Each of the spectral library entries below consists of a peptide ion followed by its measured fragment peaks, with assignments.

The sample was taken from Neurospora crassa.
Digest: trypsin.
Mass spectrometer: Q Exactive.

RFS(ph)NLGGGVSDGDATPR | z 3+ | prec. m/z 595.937
```text
102.055 <17>
104.054 <20>
110.072 <17>
112.088 <6> (immonium R-NH3)
120.081 <14> (immonium F)
129.103 <36>
130.087 <11>
136.076 <10>
147.113 <10>
155.082 <5>
158.093 <12> (y1-NH3)
175.072 <10> (int. SD-CO)
175.119 <43> (y1)
203.066 <9> (int. SD)
243.145 <44>
252.077 <9>
254.163 <23> (y2-H2O)
255.145 <22> (y2-NH3)
272.172 <24> (y2)
304.177 <13> (b2)
383.203 <10>
388.230 <20>
426.250 <10> (y4-H2O)
444.257 <40> (y4)
468.261 <9>
485.284 <100>
487.237 <19> (b4-H3PO4)
546.271 <9>
547.805 <13>
616.307 <42> (y6)
700.415 <13>
731.336 <17> (y7)
743.394 <9>
771.391 <35> (b8-H3PO4)
818.366 <40> (y8)
842.464 <12>
869.365 <18> (b8)
960.370 <18>
1087.535 <6>
1089.414 <19>
```
P(correct): 0.99

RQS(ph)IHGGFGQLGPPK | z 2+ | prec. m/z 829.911
```text
101.071 <17> (immonium Q)
110.072 <34> (immonium H)
112.087 <17> (immonium R-NH3)
120.081 <63> (immonium F)
127.087 <25> (int. GP-CO)
129.102 <55> (y1-H2O)
136.076 <39>
147.113 <24> (y1)
155.082 <44> (int. GP)
159.113 <26>
169.097 <26>
171.113 <19> (int. LG)
175.119 <67>
183.149 <23>
187.107 <22>
226.154 <20> (y2-H2O)
238.119 <29>
242.114 <21>
244.166 <49> (y2)
272.172 <20>
280.165 <18>
285.166 <23> (b2)
294.109 <19>
323.209 <21> (y3-H2O)
341.219 <100> (y3)
354.187 <20> (b3-H3PO4)
398.240 <53> (y4)
425.262 <53>
467.275 <20> (b4-H3PO4)
525.765 <30> (b10-H3PO4(2+))
597.312 <29>
744.378 <23>
771.414 <25>
771.916 <28>
780.424 <25>
780.924 <91> (prec-H3PO4(2+))
789.929 <37>
907.440 <24>
1135.610 <17>
1220.632 <26> (b12-H3PO4)
```
P(correct): 0.99